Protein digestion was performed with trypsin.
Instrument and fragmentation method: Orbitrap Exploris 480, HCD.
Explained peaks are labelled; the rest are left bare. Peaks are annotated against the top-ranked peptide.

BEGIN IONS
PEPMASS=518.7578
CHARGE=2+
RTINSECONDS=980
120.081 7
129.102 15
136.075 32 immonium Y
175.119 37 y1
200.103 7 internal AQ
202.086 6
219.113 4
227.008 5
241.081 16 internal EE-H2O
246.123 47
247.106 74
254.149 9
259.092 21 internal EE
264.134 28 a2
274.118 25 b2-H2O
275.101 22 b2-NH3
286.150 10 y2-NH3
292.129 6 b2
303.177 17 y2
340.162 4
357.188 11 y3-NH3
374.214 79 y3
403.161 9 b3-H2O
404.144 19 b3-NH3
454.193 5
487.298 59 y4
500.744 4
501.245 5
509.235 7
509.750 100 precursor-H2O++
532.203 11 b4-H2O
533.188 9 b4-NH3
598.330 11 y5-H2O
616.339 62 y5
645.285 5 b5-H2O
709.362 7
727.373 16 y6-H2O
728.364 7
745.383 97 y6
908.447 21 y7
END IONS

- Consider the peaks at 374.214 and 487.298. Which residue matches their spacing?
  The gap equals 113.084 and corresponds to leucine or isoleucine (L/I), which has a residue mass of 113.084.

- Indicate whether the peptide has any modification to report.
  No, none to report.

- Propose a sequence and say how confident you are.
  QYEEIAQR, probability 0.99

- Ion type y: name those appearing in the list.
  y1, y2, y3, y4, y5, y6 and y7.

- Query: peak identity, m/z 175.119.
  The annotation at m/z 175.119 is y1, which stands for the last residue (R), charge 1+.